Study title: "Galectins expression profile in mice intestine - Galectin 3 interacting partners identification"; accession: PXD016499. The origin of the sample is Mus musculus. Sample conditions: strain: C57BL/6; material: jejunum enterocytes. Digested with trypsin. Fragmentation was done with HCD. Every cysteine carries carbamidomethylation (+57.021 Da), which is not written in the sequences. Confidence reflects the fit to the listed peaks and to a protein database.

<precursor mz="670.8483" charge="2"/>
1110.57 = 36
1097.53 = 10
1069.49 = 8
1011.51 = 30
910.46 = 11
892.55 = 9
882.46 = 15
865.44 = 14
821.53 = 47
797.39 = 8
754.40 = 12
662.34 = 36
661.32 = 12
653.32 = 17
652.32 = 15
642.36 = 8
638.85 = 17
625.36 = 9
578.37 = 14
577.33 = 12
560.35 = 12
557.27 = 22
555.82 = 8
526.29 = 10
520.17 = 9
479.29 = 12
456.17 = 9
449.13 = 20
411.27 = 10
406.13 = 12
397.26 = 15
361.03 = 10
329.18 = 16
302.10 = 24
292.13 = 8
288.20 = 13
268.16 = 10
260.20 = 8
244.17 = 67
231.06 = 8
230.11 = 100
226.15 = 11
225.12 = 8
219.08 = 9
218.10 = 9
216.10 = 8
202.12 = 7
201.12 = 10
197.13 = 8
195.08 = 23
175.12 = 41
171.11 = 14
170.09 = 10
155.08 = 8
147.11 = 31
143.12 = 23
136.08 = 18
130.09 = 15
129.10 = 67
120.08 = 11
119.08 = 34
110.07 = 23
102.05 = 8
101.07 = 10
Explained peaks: 244.17: y2, 129.10: y1-H2O, 821.53: y8, 662.34: parent-NH3++, 147.11: y1, 302.10: b3, 449.13: b4, 638.85: parent-CH4SO++, 130.09: y1-NH3, 578.37: int(PGPVKV), 226.15: y2-H2O, 411.27: y8++, 1097.53: b11, 520.17: b5, 456.17: b5-CH4SO, 231.06: b2, 555.82: y11++
Peptide call: DDAM(ox)APGPVKVPK - 90%
Elemental formula: C58H97N15O19S
Precursor error: +1.1 ppm
Intensity explained: 35%
Cleavages seen: 6 of 12
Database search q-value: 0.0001
From protein: Protein diaphanous homolog 1 (Diaph1, O08808)
Protein's organism: Mus musculus
Observed mass: 1339.682 Da
Further peaks fit a co-eluting peptide: TQVEQEVEHLK, 2+, precursor 670.35. Ions: 230.11: b2, 260.20: y2, 329.18: b3, 397.26: y3, 526.29: y4, 625.36: y5, 1011.51: y8, 1110.57: y9